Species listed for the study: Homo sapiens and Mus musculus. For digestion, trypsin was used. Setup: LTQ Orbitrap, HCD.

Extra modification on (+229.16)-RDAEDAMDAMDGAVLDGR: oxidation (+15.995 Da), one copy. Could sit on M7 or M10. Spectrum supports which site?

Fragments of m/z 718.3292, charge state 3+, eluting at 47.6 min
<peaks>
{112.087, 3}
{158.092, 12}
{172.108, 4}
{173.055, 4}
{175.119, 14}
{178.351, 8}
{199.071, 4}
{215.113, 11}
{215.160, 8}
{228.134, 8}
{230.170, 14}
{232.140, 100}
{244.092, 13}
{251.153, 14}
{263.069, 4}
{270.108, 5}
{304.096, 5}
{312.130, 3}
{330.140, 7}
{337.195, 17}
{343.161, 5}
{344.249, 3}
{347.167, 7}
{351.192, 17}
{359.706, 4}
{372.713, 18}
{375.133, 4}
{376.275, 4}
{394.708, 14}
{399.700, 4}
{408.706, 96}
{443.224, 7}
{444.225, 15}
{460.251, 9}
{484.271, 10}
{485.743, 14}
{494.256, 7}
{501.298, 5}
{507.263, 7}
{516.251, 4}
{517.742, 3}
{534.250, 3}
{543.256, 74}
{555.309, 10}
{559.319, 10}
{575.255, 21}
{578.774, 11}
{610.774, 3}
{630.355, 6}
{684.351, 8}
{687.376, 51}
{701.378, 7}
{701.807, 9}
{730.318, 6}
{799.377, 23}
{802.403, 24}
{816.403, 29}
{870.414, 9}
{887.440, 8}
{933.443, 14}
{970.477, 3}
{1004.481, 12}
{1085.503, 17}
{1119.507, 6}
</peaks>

For b8²⁺ at 575.255, y9 at 933.443 and y10 at 1004.481, M7 gives a match and placement on M10 gives none. The modification is placed on M7, which gives (+229.16)-RDAEDAM(+15.99)DAMDGAVLDGR.

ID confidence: 99%
Peaks accounted for:
y2 232.140
b5²⁺ 408.706
y7 687.376
b5 816.403
y8 802.403
b5-NH3 799.377
b8²⁺ 575.255
b8-CH4SO 1085.503
b4²⁺ 351.192
b6²⁺ 444.225
y1 175.119
b2²⁺ 251.153
y9 933.443
cleaved tag 230.170
DGA internal 244.092
y10 1004.481
y1-NH3 158.092
y2-NH3 215.113
b2-NH3 484.271
b3-NH3 555.309
y5 559.319
y4 460.251
b6-NH3 870.414
b6 887.440
b4-NH3 684.351
GAV internal 228.134
y3-NH3 330.140
y3 347.167
b4 701.378
y4-NH3 443.224
y11 1119.507
y6 630.355
DGAV internal 343.161
MDG internal 304.096
b2 501.298
DG internal 173.055
b5-H2O²⁺ 399.700
M(+15.99)D internal 263.069
AMDG internal 375.133
immonium R-NH3 112.087
b9²⁺ 610.774
b7-CH4SO 970.477
b7²⁺ 517.742